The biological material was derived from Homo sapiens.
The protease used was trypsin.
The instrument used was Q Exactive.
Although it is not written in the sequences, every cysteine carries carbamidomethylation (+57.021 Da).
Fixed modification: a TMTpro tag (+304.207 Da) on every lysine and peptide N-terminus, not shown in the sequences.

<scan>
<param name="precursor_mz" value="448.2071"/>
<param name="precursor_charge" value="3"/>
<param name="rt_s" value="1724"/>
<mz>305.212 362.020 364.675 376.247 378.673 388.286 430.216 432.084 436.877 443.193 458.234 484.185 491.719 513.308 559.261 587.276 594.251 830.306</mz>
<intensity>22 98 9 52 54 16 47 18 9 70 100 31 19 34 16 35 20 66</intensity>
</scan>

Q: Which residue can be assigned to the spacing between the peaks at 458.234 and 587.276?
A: The distance between the peaks is 129.042, which fits the residue mass of glutamate (E), 129.043.

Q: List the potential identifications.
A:
  AHY[Phospho]EPADR	95%

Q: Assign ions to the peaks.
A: 458.23 -> y4; 587.28 -> y5; 830.31 -> y6; 484.19 -> y7++; 376.25 -> b1; 513.31 -> b2; 378.67 -> b3++; 443.19 -> b4++; 491.72 -> b5++; 305.21 -> whole tag